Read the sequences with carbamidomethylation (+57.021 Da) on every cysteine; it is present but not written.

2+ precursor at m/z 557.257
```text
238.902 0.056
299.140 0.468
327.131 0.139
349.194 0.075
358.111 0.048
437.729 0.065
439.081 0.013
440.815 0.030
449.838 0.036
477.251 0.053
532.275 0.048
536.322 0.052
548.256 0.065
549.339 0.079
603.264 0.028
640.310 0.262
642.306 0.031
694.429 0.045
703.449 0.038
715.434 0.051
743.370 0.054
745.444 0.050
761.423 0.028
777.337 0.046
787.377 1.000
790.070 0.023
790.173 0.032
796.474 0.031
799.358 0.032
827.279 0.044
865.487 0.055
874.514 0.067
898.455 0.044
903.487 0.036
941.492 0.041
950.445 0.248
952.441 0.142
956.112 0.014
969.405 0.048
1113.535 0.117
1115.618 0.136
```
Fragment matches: 349.194 [y3], 477.251 [y4], 640.310 [y5], 787.377 [y6], 950.445 [y7], 327.131 [b2], 299.140 [a2], 548.256 [prec-H2O²⁺]
What it could be:
1. YYFYQMAK	almost certain, 99%
Formula: C55H72N10O13S; Calculated monoisotopic mass: 1112.5001 Da; Matched intensity: 58%; Source protein: Sulfotransferase 1 family member D1 (Sult1d1, Q3UZZ6); Termini: one end was not made by the enzyme

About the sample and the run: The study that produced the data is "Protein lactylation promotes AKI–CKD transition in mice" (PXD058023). The sample was obtained from Mus musculus. Sample details: material: kidney. The protein sample was treated with trypsin for digestion. Spectrometer: timsTOF Pro. Multiply charged fragments may be listed at their singly charged m/z, since the data were charge-deconvoluted.